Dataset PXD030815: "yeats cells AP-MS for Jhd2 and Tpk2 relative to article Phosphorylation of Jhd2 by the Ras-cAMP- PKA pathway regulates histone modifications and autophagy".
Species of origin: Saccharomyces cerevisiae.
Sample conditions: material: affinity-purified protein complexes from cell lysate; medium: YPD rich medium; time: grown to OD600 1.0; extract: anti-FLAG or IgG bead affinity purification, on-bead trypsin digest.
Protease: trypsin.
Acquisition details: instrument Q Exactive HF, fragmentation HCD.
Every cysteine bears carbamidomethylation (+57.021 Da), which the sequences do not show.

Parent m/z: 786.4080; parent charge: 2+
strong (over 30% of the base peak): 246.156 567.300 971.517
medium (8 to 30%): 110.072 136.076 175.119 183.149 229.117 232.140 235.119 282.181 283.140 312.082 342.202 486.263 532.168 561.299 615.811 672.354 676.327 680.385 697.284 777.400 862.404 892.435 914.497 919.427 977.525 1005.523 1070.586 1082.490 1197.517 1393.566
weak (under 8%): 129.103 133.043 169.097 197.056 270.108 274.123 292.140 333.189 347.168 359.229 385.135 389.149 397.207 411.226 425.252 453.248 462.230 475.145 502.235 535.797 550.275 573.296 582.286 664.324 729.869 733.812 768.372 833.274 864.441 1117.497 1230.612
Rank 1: IDLCVGPHIPHTGR
Match probability: 99%
Precursor mass error: -1.5 ppm
Cleavages seen: 11 of 13
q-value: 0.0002
Protein: Threonine--tRNA ligase, cytoplasmic (THS1, P04801)
Position in protein: 265-278
Precursor neutral mass: 1570.801 Da
Marked peaks:
| m/z | ion |
|---|---|
| 110.07 | Imm-H |
| 133.04 | Imm-C(cam) |
| 175.12 | y1 |
| 229.12 | b2 |
| 232.14 | y2 |
| 235.12 | internal PH |
| 274.12 | internal LC |
| 292.14 | internal GPH |
| 333.19 | y3 |
| 342.20 | b3 |
| 389.15 | internal DLC |
| 486.26 | y9^2 |
| 502.24 | b4 |
| 535.80 | y10^2 |
| 550.28 | y5-NH3 |
| 567.30 | y5 |
| 615.81 | y11^2 |
| 672.35 | y12^2 |
| 680.39 | y6 |
| 729.87 | y13^2 |
| 777.40 | p-H2O^2 |
| 864.44 | a8 |
| 892.44 | b8 |
| 914.50 | y8 |
| 971.52 | y9 |
| 977.53 | a9 |
| 1005.52 | b9 |
| 1070.59 | y10 |
| 1230.61 | y11 |